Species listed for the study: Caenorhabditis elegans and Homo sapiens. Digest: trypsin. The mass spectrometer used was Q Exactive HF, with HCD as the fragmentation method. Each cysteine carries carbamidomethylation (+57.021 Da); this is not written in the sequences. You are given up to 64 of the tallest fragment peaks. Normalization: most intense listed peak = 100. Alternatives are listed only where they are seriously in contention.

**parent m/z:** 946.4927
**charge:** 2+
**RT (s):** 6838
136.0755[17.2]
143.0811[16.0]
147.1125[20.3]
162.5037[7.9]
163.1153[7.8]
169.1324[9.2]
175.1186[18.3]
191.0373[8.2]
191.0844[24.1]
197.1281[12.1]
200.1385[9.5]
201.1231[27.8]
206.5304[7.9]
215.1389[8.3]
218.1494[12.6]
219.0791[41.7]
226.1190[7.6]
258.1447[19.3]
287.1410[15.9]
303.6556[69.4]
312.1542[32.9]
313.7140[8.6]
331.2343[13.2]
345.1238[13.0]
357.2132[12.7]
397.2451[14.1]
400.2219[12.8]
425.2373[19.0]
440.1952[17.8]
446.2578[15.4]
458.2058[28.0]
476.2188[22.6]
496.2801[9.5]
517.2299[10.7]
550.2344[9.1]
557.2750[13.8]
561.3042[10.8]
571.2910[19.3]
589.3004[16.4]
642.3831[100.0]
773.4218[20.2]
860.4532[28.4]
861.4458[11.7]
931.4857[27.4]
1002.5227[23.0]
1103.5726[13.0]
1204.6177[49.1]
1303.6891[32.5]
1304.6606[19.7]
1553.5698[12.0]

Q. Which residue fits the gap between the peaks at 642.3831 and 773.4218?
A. The peaks are 131.0387 apart, matching methionine (M) with residue mass 131.0405.

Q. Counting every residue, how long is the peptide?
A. Residue count: 19.

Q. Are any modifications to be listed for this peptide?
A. No reportable modification.

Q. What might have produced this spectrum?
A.
1) SMISGLVTTAASMPVDIAK: near certain, 99%

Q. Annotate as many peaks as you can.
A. AA internal = 143.0811 | y1+ = 147.1125 | PV-CO internal = 169.1324 | a2+ = 191.0844 | PV internal = 197.1281 | y2-H2O+ = 200.1385 | y2-NH3+ = 201.1231 | y2+ = 218.1494 | b2+ = 219.0791 | ISG internal = 258.1447 | PVD internal = 312.1542 | y3+ = 331.2343 | SGLV internal = 357.2132 | PVDI internal = 425.2373 | y4+ = 446.2578 | b5-H2O+ = 458.2058 | b5+ = 476.2188 | a6+ = 561.3042 | b6-H2O+ = 571.2910 | b6+ = 589.3004 | y6+ = 642.3831 | y7+ = 773.4218 | y8+ = 860.4532 | y9+ = 931.4857 | y10+ = 1002.5227 | y11+ = 1103.5726 | y12+ = 1204.6177 | y13+ = 1303.6891

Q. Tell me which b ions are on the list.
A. b2, b5 and b6.

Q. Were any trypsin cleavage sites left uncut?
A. It has none.